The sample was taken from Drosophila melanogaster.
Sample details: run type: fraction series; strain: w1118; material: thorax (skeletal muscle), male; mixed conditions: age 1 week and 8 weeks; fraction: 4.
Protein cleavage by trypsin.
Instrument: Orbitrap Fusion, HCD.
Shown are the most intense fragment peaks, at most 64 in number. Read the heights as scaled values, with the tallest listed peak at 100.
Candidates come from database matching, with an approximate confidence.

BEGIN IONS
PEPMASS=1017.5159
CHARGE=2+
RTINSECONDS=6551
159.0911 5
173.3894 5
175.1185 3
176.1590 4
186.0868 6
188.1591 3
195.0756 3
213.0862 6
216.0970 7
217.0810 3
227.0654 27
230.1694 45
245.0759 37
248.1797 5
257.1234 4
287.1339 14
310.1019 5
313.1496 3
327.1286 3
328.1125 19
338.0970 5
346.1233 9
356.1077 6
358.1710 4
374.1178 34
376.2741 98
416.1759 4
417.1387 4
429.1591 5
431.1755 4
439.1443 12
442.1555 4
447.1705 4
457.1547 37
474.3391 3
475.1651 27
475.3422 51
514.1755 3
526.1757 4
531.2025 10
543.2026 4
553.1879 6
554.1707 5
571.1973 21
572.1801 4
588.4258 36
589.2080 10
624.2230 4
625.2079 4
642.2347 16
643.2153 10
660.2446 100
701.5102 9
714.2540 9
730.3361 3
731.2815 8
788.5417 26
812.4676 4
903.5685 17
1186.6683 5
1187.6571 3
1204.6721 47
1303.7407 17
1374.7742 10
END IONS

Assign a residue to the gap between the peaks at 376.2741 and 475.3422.
They sit 99.0681 apart, and that matches valine (V) (residue mass 99.0684).

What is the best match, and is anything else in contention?
#1 (+42.01)-SDETNAAVWDDSLLVK(+229.16), 99%

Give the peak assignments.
[(159.0911, "Imm-W"), (186.0868, "int NA"), (216.0970, "int TN"), (217.0810, "a(2)"), (227.0654, "b(2)-18"), (230.1694, "intact tag"), (245.0759, "b(2)"), (257.1234, "int NAA"), (287.1339, "int TNA"), (346.1233, "a(3)"), (356.1077, "b(3)-18"), (358.1710, "int TNAA"), (374.1178, "b(3)"), (376.2741, "y(1)"), (416.1759, "int ETNA"), (417.1387, "int WDD"), (431.1755, "int DDSL"), (447.1705, "a(4)"), (457.1547, "b(4)-18"), (475.1651, "b(4)"), (475.3422, "y(2)"), (571.1973, "b(5)-18"), (572.1801, "b(5)-17"), (588.4258, "y(3)"), (589.2080, "b(5)"), (642.2347, "b(6)-18"), (643.2153, "b(6)-17"), (660.2446, "b(6)"), (701.5102, "y(4)"), (714.2540, "b(7)-17"), (731.2815, "b(7)"), (788.5417, "y(5)"), (903.5685, "y(6)"), (1186.6683, "y(8)-18"), (1187.6571, "y(8)-17"), (1204.6721, "y(8)"), (1303.7407, "y(9)"), (1374.7742, "y(10)")]